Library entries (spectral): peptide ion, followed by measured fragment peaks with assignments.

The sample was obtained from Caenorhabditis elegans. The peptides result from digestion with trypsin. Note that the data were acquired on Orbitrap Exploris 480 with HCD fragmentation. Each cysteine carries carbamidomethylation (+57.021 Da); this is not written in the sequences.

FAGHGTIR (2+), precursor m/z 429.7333
120.080 999 imm F
129.102 111
131.081 86 int. GT-CO
147.111 28
159.075 41 int. GT
167.092 155 int. GH-CO
171.146 21
175.118 216 y1
178.061 53
185.164 31
191.117 483 a2
195.087 182 int. GH
219.112 205 b2
238.130 34
266.122 55 int. AGH
276.132 43 b3
283.158 25
288.201 38 y2
292.168 751 y5++
303.160 314
320.678 776 y6++
321.219 19
333.658 22
338.678 22
347.190 88 y7-H2O++
356.197 724 y7++
356.648 30
385.197 150 a4
389.248 67 y3
412.211 114
413.192 30 b4
420.222 22
420.723 122 precursor-H2O++
446.270 860 y4
553.255 27
571.259 34 b6
583.331 164 y5
583.516 20
586.317 81
605.309 33
640.348 800 y6
647.355 33
700.358 56
711.385 336 y7
736.419 27
746.399 21
Confidence in the match: high